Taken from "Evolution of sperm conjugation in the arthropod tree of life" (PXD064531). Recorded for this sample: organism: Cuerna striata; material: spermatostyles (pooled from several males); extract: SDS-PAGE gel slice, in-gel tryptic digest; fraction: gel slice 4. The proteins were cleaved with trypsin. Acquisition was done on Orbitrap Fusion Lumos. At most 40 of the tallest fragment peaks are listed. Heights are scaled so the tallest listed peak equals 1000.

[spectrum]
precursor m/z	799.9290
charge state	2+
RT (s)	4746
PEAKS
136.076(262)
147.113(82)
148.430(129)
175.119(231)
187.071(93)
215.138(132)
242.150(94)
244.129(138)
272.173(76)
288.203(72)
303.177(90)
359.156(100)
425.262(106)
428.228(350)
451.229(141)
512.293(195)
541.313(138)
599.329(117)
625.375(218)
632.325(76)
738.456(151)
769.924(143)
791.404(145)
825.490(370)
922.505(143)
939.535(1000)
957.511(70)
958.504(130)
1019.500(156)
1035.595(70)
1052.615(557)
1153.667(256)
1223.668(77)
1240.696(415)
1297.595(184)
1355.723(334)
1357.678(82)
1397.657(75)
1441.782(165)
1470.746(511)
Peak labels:
175.12	y1
215.14	int TI
244.13	b2
288.20	y2
359.16	b3
425.26	y3
512.29	y4
625.38	y5
738.46	y6
791.40	prec-NH3^2+
825.49	y7
922.51	y8-NH3
939.54	y8
1035.60	y9-NH3
1052.62	y9
1153.67	y10
1223.67	y11-NH3
1240.70	y11
1355.72	y12
1470.75	y13
Putative peptide: KDDSTINSLLSHLR
Posterior probability: 0.99
Other candidates: -
Mass error: +0.7 ppm
Cleavages seen: 13 of 13
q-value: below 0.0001
Order not fixed by the main ion series: none